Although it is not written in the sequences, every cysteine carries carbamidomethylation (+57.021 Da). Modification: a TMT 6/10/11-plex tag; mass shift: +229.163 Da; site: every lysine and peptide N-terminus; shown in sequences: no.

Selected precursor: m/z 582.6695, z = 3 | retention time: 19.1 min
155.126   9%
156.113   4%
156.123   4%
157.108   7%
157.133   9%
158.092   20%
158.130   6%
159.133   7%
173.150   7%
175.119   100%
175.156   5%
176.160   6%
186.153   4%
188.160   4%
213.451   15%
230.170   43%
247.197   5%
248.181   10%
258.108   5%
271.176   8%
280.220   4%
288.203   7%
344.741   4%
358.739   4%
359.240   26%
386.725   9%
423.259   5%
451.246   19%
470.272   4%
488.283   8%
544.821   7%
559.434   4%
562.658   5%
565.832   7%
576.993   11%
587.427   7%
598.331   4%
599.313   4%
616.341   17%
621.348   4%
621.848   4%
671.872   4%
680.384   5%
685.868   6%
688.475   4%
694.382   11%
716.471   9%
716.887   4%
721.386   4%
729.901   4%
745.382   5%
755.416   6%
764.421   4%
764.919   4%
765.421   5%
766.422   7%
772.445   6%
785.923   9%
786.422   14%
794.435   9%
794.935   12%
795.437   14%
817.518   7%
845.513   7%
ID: KEEERQEALR
P(correct): 99%
Next best: none close
Modified residues: only the fixed ones
Theoretical neutral mass: 1744.9837 Da
Precursor error: +1.7 ppm
Intensity explained: 65%
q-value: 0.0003
Precursor neutral mass: 1744.987 Da
Residues the ladder does not order: none
Identified fragments: y1 175.119, intact tag 230.170, y3 359.240, y1-17 158.092, y7^2 451.246, y5 616.341, precursor-17^3 576.993, b7^2 694.382, y6^2 386.725, b2 716.471, y4 488.283, y2-17 271.176, y1-18 157.108, a3 817.518, b1 587.427, b5^2 565.832, b3 845.513, y2 288.203, y6 772.445, b7-17^2 685.868, y6-17 755.416, b3^2 423.259, internal QE 258.108, a1 559.434, a2 688.475, b8^2 729.901, b8-17^2 721.386, b2^2 358.739, y5-18 598.331, b6-17^2 iso1 621.848, b6-17^2 621.348, y4-18 470.272, y5-17 599.313

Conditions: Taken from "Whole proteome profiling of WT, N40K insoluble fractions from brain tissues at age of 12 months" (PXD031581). The biological material was derived from Mus musculus. Experimental condition: run type: fraction series; material: hippocampus; time: 12 months of age; extract: RIPA-insoluble fraction (8 M urea, 2% SDS); tmt mix: wild type and N40K transgenic; fraction: 29. Digestion protease: trypsin. Which instrument and fragmentation? Q Exactive HF and HCD.